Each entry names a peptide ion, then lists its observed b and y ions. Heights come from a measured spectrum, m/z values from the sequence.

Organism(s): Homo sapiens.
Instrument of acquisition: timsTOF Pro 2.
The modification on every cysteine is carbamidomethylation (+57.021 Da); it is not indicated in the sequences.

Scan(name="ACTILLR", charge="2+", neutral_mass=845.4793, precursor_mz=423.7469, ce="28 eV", mass_to_charge=[232.075,288.203,333.123,401.287,514.371,559.291,615.419,775.449], RelativeIntensity=[5.5,5.7,11.4,21.5,29.7,0.9,100.0,3.4], annotation=["b2","y2","b3","y3","y4","b5","y5","y6"])

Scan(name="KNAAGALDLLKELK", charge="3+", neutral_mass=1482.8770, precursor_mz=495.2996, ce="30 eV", mass_to_charge=[243.145,260.197,314.182,385.219,389.239,429.768,442.241,513.278,517.334,550.340,585.858,612.851,621.377,626.362,630.419,669.393,741.389,743.503,854.473,858.529,967.557,971.614,1042.651,1099.672,1170.709], RelativeIntensity=[35.8,39.3,47.4,56.6,52.6,54.9,62.5,38.7,38.7,50.3,37.6,48.6,79.2,28.9,100.0,18.5,49.1,28.3,31.2,48.0,29.5,19.7,43.9,35.3,34.1], annotation=["b2","y2","b3","b4","y3","y7++","b5","b6","y4","y10++","y11++","b12++","y12++","b7","y5","b13++","b8","y6","b9","y7","b10","y8","y9","y10","y11"])

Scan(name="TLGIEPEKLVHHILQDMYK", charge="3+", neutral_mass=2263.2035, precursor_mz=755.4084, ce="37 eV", mass_to_charge=[272.160,310.176,385.245,441.217,514.287,524.268,556.244,592.798,609.348,677.878,734.420,797.386,827.443,854.991,875.969,910.470,912.504,940.490,978.025,997.032,1025.543,1047.529,1080.630,1184.588,1217.689,1396.741], RelativeIntensity=[44.3,24.0,47.7,42.2,71.7,42.6,34.2,34.2,24.0,19.8,23.6,19.0,20.3,30.4,75.9,30.4,4.2,78.9,30.0,37.1,100.0,19.4,13.5,8.9,19.8,22.4], annotation=["b3","y2","b4","y3","b5","y8++","y4","y9++","b11++","b12++","b13++","y6","y13++","b15++","y14++","y7","b16++","y15++","b17++","y16++","y17++","y8","b10","y9","b11","y11"])

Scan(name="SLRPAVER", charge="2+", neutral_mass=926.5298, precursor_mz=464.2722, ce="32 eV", mass_to_charge=[304.162,357.224,403.230,454.277,474.267,525.314,571.320,624.383,753.425], RelativeIntensity=[26.5,29.5,42.8,31.9,33.7,67.5,100.0,41.6,59.6], annotation=["y2","b3","y3","b4","y4","b5","y5","b6","b7"])

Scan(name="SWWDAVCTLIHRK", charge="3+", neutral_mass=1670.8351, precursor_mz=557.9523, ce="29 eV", mass_to_charge=[274.119,440.273,460.198,513.797,549.316,553.357,606.830,666.441,699.869,767.489,927.519,1026.588,1097.625,1212.652], RelativeIntensity=[23.7,28.5,39.5,36.8,41.5,21.3,78.3,39.9,100.0,8.3,87.4,33.2,11.1,8.3], annotation=["b2","y3","b3","y8++","y9++","y4","y10++","y5","y11++","y6","y7","y8","y9","y10"])

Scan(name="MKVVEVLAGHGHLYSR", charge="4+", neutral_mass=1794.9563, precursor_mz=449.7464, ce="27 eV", mass_to_charge=[260.143,262.151,269.653,338.182,359.211,366.693,425.214,435.222,458.280,463.733,499.252,538.298,555.794,587.322,605.328,669.849,675.357,686.382,686.391,719.383,732.379,799.475,926.459,997.496,1110.580], RelativeIntensity=[60.4,49.3,6.2,69.4,66.0,23.6,57.6,91.7,45.8,100.0,62.5,57.6,88.2,52.8,34.0,66.0,70.1,43.8,54.2,81.9,86.1,36.1,38.9,86.8,25.7], annotation=["b2","y2","y4++","y5++","b3","y6++","y3","y7++","b4","y8++","y9++","y4","y10++","b5","y11++","y12++","y5","b13++","b6","y13++","y6","b7","y8","y9","y10"])

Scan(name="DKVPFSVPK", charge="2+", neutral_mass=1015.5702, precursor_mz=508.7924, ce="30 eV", mass_to_charge=[244.129,244.166,343.198,430.266,577.334,674.351,674.387,773.419,773.456,870.472], RelativeIntensity=[47.4,19.0,78.7,15.2,41.7,36.5,100.0,19.0,27.5,31.3], annotation=["b2","y2","b3","y4","y5","b6","y6","b7","y7","b8"])

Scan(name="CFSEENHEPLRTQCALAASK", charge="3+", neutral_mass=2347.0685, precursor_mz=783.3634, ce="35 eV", mass_to_charge=[308.106,553.293,658.361,722.882,767.266,791.412,848.429,848.433,912.955,930.394,949.477,1020.992,1022.454,1033.368,1057.973,1500.654], RelativeIntensity=[68.3,75.4,75.4,30.2,80.2,31.0,63.5,100.0,47.6,61.9,25.4,44.4,84.9,62.7,44.4,7.1], annotation=["b2","y10++","y12++","y13++","b6","y14++","y8","y15++","y16++","b15++","y9","y18++","b17++","b8","b18++","b12"])

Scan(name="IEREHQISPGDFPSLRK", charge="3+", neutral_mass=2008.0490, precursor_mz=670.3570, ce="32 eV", mass_to_charge=[300.695,397.201,453.743,497.259,503.330,508.780,528.278,545.786,552.296,600.383,608.838,631.810,665.337,672.867,741.397,747.451,793.395,862.478,906.479,919.500,931.979,993.511,1016.552,1103.584,1262.612,1344.727], RelativeIntensity=[58.1,68.1,43.5,34.0,47.1,100.0,33.5,54.4,45.6,40.8,48.7,53.9,47.6,36.1,36.1,60.2,36.6,32.5,26.2,50.2,29.8,18.3,31.9,11.0,37.2,43.5], annotation=["y5++","b6++","b7++","b8++","y4","y9++","b4","b9++","y10++","y5","y11++","b11++","b5","y12++","y13++","y6","b6","y7","b7","y8","b16++","b8","y9","y10","b11","y12"])